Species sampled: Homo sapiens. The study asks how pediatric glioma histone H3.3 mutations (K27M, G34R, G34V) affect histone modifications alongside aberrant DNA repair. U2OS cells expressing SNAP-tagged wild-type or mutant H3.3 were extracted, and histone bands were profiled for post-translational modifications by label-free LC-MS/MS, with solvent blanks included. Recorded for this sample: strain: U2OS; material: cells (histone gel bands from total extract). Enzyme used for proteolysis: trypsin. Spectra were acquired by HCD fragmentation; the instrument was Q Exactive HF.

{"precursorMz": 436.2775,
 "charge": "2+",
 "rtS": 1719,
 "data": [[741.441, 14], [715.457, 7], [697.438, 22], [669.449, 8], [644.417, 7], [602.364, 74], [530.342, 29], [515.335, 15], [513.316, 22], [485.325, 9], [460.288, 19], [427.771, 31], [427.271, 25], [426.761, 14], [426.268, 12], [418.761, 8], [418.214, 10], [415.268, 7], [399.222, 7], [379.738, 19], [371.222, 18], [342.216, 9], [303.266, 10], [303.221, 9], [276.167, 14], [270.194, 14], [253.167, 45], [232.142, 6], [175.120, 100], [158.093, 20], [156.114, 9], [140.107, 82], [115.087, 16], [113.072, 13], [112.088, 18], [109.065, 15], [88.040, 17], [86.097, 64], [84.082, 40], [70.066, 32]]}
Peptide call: IRSGVK[+56.0262]R - 0.90
Modified residues: propionylation on K6
Elemental formula: C37H70N14O10
Monoisotopic mass: 870.5399 Da
Error: +0.6 ppm
Share of listed intensity explained: 54%
Bonds covered: 5 of 6
Protein's organism: Homo sapiens
Precursor neutral mass: 870.540 Da
Order taken from the database: G4-V5
Ion assignments:
86.097 → L/I immonium
112.088 → R-NH3 immonium
158.093 → y1-NH3
175.120 → y1
253.167 → b2-NH3
270.194 → b2
342.216 → y2-NH3
371.222 → y6-NH3^2
379.738 → y6^2
427.271 → precursor-H2O^2
485.325 → a5
513.316 → b5
515.335 → y4
602.364 → y5
697.438 → b6
741.441 → y6-NH3